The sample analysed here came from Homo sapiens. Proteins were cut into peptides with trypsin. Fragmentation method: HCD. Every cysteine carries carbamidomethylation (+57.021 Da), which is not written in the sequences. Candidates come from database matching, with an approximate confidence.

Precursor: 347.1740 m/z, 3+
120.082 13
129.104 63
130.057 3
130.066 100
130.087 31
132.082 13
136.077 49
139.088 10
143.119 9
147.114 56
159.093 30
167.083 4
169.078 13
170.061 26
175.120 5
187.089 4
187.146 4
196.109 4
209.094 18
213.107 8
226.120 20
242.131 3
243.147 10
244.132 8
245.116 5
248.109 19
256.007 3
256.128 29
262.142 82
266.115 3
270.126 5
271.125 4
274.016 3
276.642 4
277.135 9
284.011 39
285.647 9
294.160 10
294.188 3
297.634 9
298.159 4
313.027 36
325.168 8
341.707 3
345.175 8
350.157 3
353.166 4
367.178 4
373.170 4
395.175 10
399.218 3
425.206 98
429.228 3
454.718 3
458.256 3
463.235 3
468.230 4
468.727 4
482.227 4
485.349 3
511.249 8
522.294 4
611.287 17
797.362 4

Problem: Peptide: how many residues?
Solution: Residue count: 7.

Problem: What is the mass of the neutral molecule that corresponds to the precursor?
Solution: 1038.500 Da, which is the difference m/z − 1.00728 multiplied by 3.

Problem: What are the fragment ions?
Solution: {"y1": 147.114, "y2": 262.142, "y3": 425.206, "y3²⁺": 213.107, "y4": 611.287, "y5": 797.362, "y6²⁺": 463.235, "b2": 243.147, "b3": 429.228, "y1-H2O": 129.104, "y1-NH3": 130.087, "y2-H2O": 244.132, "y2-NH3": 245.116, "y4-NH3²⁺": 297.634, "y6-NH3²⁺": 454.718, "b2-NH3": 226.120, "int. WW-CO": 345.175, "int. WW": 373.170, "immonium Y": 136.077, "immonium W": 159.093}

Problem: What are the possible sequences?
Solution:
1. NKWWYDK (prob. 0.99)